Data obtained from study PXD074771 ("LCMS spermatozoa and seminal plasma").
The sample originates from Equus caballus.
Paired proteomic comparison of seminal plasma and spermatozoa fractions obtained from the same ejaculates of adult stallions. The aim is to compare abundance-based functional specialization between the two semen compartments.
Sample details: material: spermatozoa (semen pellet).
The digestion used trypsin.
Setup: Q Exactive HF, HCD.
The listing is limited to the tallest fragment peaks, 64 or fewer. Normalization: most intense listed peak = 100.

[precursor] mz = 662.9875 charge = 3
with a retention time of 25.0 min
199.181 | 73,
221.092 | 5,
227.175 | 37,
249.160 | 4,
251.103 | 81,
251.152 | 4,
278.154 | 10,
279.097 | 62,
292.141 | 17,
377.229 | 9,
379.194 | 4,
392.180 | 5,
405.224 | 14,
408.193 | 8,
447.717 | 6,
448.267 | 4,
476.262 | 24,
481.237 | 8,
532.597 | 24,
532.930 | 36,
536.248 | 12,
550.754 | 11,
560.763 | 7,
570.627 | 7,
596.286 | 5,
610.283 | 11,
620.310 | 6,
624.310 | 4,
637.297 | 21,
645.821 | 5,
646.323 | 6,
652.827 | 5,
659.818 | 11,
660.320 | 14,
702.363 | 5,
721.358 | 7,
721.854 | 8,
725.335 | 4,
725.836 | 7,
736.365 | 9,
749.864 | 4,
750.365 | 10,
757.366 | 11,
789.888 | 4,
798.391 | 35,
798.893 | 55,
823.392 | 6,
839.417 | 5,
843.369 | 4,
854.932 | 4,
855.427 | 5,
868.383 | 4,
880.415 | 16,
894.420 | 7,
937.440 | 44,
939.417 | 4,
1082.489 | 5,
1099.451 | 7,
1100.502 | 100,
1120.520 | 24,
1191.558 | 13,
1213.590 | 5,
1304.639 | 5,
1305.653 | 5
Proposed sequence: DYLPGHLAPEHHENVMK
Reliability: 0.99
PTMs: none | Chemical formula: C88H131N25O26S | Calculated monoisotopic mass: 1985.9418 Da | Error: -0.6 ppm | Explained intensity: 49% | Source protein: Izumo sperm-oocyte fusion 1 (IZUMO1, A0A3Q2KUM8) | Protein positions: 39-55
Annotated peaks: {"278.15": "y2", "620.31": "y5", "757.37": "y6", "894.42": "y7", "447.72": "y7 2+", "1120.52": "y9", "560.76": "y9 2+", "1191.56": "y10", "596.29": "y10 2+", "1304.64": "y11", "652.83": "y11 2+", "721.36": "y12 2+", "749.86": "y13 2+", "798.39": "y14 2+", "532.60": "y14 3+", "854.93": "y15 2+", "279.10": "b2", "392.18": "b3", "251.10": "a2", "292.14": "int PGH", "405.22": "int LPGH", "476.26": "int PGHLA", "532.93": "y14 3+ iso1", "721.85": "y12 2+ iso1", "798.89": "y14 2+ iso1", "855.43": "y15 2+ iso1", "1305.65": "y11 iso1"}
Probable second peptide in the scan: IIYGGSVTGATC[+57.0215]K/2 at m/z 663.84, with b2 227.18, y3 408.19, y5 536.25, y6 637.30, y7 736.37, y9 880.42, y10 937.44, y11 1100.50, y12 1213.59